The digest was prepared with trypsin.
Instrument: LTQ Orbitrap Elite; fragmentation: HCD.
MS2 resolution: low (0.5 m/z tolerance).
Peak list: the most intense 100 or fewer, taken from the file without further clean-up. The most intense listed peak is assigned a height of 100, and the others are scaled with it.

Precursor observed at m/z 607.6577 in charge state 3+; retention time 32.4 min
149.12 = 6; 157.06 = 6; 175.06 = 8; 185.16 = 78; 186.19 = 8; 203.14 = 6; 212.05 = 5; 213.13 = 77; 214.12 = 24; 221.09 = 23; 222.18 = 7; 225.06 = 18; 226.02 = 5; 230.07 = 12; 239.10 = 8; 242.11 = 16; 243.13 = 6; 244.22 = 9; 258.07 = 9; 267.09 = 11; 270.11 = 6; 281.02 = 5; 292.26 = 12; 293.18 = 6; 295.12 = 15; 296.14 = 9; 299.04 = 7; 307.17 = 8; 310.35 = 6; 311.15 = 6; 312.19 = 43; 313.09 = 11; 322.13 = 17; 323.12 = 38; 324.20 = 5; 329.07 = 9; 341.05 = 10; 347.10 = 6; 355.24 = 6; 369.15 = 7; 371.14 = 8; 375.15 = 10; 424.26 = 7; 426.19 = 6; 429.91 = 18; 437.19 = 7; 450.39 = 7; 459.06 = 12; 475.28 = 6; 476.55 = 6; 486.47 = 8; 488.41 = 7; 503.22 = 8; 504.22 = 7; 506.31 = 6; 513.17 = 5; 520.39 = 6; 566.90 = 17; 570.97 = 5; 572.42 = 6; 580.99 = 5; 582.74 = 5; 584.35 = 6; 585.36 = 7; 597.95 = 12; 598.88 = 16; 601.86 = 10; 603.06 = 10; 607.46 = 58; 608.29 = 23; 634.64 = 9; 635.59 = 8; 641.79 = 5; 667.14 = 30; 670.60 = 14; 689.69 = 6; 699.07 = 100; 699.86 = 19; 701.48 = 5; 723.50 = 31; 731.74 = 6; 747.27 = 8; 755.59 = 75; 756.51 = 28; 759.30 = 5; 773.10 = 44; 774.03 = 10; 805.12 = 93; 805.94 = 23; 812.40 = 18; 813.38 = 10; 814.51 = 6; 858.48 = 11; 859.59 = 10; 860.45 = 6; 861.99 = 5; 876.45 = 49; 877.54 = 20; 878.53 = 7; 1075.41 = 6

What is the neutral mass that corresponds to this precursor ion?
(m/z − 1.00728) × 3 = 1819.951 Da.

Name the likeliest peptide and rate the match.
VIVLGATYKPNIDDM[+15.9949]R (99%)

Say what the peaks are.
175.06 -> y1, 185.16 -> a2, 213.13 -> b2, 312.19 -> b3, 322.13 -> y2, 437.19 -> y3, 584.35 -> y9²⁺, 601.86 -> precursor-H2O³⁺, 634.64 -> y10²⁺, 670.60 -> y11²⁺, 699.07 -> y12²⁺, 755.59 -> y13²⁺, 805.12 -> y14²⁺, 876.45 -> y7, 877.54 -> y7 iso1